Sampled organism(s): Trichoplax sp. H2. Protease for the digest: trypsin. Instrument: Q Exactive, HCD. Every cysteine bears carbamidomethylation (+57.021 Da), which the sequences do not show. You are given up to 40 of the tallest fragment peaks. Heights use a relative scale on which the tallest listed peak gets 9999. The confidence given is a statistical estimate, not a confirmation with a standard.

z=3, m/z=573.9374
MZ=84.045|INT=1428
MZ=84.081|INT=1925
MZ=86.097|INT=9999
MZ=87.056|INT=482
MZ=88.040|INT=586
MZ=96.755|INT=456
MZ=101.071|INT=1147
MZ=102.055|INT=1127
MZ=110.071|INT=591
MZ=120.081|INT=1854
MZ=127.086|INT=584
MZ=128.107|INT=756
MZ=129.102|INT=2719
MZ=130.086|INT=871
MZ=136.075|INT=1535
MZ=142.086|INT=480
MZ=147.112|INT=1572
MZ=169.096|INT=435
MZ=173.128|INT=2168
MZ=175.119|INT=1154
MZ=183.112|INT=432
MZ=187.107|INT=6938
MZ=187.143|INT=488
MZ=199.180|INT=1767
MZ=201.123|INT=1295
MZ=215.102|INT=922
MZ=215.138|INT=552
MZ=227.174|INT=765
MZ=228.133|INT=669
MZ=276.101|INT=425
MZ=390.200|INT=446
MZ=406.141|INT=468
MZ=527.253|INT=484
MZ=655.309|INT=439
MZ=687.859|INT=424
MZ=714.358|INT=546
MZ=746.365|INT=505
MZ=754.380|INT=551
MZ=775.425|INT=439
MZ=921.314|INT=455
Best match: DVEFM[Oxidation]QSLVQHQDK (confidence 0.90)
Calculated monoisotopic mass: 1718.7934 Da; Error: -1.8 ppm; Bonds covered: 6 of 13; Order taken from the database: D1-V2, E3-L8, Q12-D13
Identified fragments:
84.05  imm. E-H2O
84.08  imm. K-NH3
86.10  imm. L/I
88.04  a1
101.07  imm. Q
102.06  imm. E
110.07  imm. H
120.08  imm. F
129.10  y1-H2O
130.09  y1-NH3
147.11  y1
173.13  SL-CO internal
183.11  SL-H2O internal
187.11  a2
201.12  SL internal
215.10  b2
228.13  VQ internal
276.10  M[Oxidation]Q internal
390.20  y3
527.25  y4
655.31  y5
754.38  y6